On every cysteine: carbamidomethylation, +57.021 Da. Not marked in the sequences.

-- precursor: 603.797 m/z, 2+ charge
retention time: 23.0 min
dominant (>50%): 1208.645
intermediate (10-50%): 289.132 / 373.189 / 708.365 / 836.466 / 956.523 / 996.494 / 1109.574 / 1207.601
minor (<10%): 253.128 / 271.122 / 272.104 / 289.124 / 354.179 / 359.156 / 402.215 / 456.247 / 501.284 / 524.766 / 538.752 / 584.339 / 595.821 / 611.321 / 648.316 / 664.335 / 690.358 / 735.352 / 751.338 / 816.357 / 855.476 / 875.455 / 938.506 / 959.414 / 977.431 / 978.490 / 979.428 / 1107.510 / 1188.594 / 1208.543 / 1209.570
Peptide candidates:
1. VSDGISSEDIGK, 90%
Elemental formula: C49H83N13O22 | Calculated monoisotopic mass: 1205.5776 Da | Bond coverage: 4 of 11 | From protein: TonB-dependent receptor (CCNA_00573, A0A0H3C423) | Position in protein: 102-113 | Protein's organism: Caulobacter vibrioides | Observed mass: 1205.579 Da
Assignments: 359.156 (b4), 648.316 (y6), 735.352 (y7), 1107.510 (y11)

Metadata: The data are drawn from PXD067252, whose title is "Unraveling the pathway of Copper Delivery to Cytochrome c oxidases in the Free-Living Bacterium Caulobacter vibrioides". This sample is of Caulobacter vibrioides NA1000 origin. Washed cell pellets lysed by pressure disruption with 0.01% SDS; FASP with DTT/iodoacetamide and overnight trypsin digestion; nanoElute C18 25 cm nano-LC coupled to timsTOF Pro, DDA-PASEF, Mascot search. Experimental condition: strain: NA1000; material: whole cells. Proteins were digested with trypsin. Instrument of acquisition: timsTOF Pro.